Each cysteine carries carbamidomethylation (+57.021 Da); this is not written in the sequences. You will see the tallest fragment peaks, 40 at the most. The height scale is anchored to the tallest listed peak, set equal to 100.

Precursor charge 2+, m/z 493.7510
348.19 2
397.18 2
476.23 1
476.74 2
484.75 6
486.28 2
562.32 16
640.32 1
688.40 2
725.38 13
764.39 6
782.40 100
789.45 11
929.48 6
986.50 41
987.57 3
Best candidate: GFGYK(+86.04)NSK, very likely
PTMs: hydroxyisobutyrylation on K5; Mass error: +0.6 ppm; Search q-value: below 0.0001; Taxon: Mus musculus; Order not shown by the fragments: N6-K8
Marked peaks: y3 = 348.19, y4 = 562.32, y5 = 725.38, y6 = 782.40, y7 = 929.48, y6-H2O = 764.39, precursor-H2O²⁺ = 484.75, precursor = 986.50

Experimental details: Material from Mus musculus was analysed. The proteins had been digested by trypsin. Measurements were performed with timsTOF Pro as the instrument. Charge deconvolution was applied to those fragments whose charge was readable.